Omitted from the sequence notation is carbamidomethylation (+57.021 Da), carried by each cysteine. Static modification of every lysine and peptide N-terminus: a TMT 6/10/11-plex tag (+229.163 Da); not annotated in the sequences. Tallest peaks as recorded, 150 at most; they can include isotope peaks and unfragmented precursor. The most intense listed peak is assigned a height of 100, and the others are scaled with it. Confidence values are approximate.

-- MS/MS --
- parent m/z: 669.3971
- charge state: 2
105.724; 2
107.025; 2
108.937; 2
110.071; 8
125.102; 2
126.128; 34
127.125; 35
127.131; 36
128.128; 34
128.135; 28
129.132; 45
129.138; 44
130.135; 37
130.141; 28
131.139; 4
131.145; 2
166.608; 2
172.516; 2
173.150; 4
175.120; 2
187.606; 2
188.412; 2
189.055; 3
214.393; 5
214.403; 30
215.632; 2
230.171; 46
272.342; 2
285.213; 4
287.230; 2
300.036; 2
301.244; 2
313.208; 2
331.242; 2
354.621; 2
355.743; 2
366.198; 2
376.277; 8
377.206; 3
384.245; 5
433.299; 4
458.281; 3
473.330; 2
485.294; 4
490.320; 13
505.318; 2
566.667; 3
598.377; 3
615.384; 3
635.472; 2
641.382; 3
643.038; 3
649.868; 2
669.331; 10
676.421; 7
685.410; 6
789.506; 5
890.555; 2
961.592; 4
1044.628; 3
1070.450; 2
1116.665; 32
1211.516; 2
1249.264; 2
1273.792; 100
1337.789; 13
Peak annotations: 376.277 [y1 +K], 433.299 [y2 +G], 490.320 [y3 +G], 676.421 [y5 +SV], 789.506 [y6 +L], 890.555 [y7 +T], 961.592 [y8 +A], 377.206 [b1 +M(+15.99)], 384.245 [b2-CH4SO], 485.294 [b3-CH4SO], 598.377 [b4-CH4SO], 685.410 [b5-CH4SO], 1337.789 [prec], 230.171 [intact tag], 126.128 [reporter], 127.125 [reporter], 127.131 [reporter], 128.128 [reporter], 128.135 [reporter], 129.132 [reporter], 129.138 [reporter], 130.135 [reporter], 130.141 [reporter], 131.139 [reporter], 131.145 [reporter]
Best candidate: M(+15.99)ATLSVGGK
Match probability: 0.90
PTMs: oxidation on M1; Chemical formula: C52[13C]8H106N12[15N]2O17S; Theoretical neutral mass: 1336.7790 Da; Mass error: +0.5 ppm; Cleavages seen: 7 of 8; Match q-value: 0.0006; Protein: Large ribosomal subunit protein uL3m (MRPL3, P09001); Location: 142-150

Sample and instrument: The material is from Homo sapiens. Sample conditions: strain: iPSC line with NKX2-1 GFP and SFTPC tdTomato reporters; material: iPSC-derived alveolar epithelial type 2 cells; genotype: doxycycline-inducible KRAS G12D in AAVS1; extract: whole proteome; tmt mix: doxycycline vs vehicle. Protease used: trypsin. Spectrometer: Q Exactive HF-X. Fragment m/z values are singly charged equivalents where a charge could be assigned, and as recorded otherwise.